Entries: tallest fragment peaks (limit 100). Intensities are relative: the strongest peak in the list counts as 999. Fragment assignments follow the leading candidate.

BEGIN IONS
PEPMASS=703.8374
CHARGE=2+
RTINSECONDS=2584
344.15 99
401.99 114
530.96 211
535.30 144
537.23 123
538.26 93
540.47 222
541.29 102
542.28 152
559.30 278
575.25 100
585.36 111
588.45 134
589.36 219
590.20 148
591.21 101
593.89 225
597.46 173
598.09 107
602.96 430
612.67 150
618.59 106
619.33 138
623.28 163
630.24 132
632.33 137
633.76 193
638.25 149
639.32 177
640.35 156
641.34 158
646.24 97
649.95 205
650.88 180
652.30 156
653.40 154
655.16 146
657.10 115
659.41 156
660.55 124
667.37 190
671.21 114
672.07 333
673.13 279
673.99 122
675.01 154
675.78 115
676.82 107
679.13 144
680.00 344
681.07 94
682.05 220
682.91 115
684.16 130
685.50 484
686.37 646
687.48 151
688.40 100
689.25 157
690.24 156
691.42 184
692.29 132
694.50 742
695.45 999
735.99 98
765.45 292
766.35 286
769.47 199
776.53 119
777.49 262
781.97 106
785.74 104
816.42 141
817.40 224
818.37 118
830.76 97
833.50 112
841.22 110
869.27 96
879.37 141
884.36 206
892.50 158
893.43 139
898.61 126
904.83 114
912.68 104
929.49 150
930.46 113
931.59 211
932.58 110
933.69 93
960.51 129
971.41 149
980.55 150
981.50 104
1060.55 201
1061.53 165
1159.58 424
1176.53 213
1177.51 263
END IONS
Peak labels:
589.36  y5
777.49  y7
892.50  y8
1060.55  y10
602.96  y12 2+
630.24  b7
694.50  parent-H2O 2+
1061.53  y10 isotope
Leading candidate: DSSGPAN[+0.9840]STTDLLK [99%]
Modifications: deamidation on N7
Elemental formula: C57H95N15O26
Calculated mass: 1405.6573 Da
Mass error: +2.1 ppm
Cleavages seen: 5 of 13
Taxon: Mus musculus
Measured neutral mass: 1405.660 Da

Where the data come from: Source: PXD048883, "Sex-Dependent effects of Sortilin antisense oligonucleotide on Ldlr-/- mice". Sampled organism(s): Mus musculus. The study tests whether silencing sortilin with an antisense oligonucleotide reduces atherosclerosis and vascular calcification, and whether the effect depends on sex. Male and female Ldlr-deficient mice on a high-fat diet received a control antisense oligonucleotide or the sortilin one for 15 weeks (n=5 per group). Aortic arches were analysed by label-free proteomics. Recorded for this sample: material: aortic arch; genotype: Ldlr knockout; medium: high-fat diet; time: 15 weeks of treatment; treatment: control antisense oligonucleotide (ASO-CT). The sample was digested using trypsin. Instrument and fragmentation method: Orbitrap Fusion Lumos, CID. MS2 resolution: low (0.5 m/z tolerance).